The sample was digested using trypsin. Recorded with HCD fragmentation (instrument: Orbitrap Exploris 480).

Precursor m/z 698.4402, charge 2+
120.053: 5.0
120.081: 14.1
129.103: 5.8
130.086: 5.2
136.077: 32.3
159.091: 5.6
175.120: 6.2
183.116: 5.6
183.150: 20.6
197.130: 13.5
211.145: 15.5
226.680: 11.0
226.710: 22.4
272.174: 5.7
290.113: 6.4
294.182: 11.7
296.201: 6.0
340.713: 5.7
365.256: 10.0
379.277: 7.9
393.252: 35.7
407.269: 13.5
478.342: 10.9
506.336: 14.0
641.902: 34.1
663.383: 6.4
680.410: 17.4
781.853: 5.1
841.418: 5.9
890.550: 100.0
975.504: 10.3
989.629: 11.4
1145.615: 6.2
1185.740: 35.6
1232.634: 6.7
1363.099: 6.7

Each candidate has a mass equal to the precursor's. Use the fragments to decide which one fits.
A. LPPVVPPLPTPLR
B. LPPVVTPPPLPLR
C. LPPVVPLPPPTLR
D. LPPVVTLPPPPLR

Candidate C.

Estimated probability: 0.99
Peak annotations:
175.120 y1
183.150 a2
197.130 int(PV)
211.145 b2
294.182 int(PPV)
296.201 int(PVV)
340.713 y6 2+
393.252 int(PPVV)
407.269 b4
478.342 a5
506.336 b5
641.902 y12 2+
663.383 y6-NH3
680.410 y6
890.550 y8
989.629 y9
1185.740 y11